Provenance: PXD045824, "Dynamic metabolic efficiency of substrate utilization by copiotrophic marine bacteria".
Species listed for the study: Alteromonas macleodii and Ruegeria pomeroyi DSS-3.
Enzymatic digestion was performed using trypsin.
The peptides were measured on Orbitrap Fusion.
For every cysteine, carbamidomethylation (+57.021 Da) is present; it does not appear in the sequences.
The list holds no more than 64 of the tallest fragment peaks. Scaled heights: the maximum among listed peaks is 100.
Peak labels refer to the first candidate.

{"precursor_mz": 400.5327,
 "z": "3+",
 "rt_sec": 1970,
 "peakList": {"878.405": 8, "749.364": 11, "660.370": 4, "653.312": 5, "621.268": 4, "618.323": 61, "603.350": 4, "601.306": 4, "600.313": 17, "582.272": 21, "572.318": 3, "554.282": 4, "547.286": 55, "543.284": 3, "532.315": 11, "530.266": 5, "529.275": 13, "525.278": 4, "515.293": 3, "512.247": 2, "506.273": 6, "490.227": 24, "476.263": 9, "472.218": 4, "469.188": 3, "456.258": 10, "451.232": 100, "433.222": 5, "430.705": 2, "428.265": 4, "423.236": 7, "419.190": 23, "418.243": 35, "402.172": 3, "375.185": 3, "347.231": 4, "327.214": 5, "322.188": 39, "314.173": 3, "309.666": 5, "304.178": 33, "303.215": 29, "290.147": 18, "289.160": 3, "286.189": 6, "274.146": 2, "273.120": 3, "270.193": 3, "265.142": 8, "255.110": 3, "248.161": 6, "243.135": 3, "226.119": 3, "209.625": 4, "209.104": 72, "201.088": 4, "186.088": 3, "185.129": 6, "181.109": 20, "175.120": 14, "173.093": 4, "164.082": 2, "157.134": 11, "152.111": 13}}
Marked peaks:
303.22,y2 +RK
152.11,y2²⁺
418.24,y3 +D
209.63,y3²⁺
547.29,y4 +E
274.15,y4²⁺
618.32,y5 +A
309.67,y5²⁺
749.36,y6 +M
375.19,y6²⁺
878.41,y7 +E
209.10,b2 +HA
322.19,b3 +I
451.23,b4 +E
226.12,b4²⁺
582.27,b5 +M
653.31,b6 +A
286.19,y2-NH3
529.28,y4-H2O
265.14,y4-H2O²⁺
600.31,y5-H2O
430.71,y7-H2O²⁺
304.18,b3-H2O
433.22,b4-H2O
181.11,a2
423.24,a4
554.28,a5
157.13,int AI-CO
173.09,int AE-CO
185.13,int AI
201.09,int AE
243.14,int IE
314.17,int AIE
472.22,int AEDR
Candidates, best first:
  HAIEMAEDRK, probability 99%
Modifications: none
Theoretical neutral mass: 1198.5765 Da
Precursor error: -0.2 ppm
Matched intensity: 76%
Backbone bonds with an ion: 7 of 9
Species: Ruegeria pomeroyi
Order not fixed by the main ion series: H1-A2, R9-K10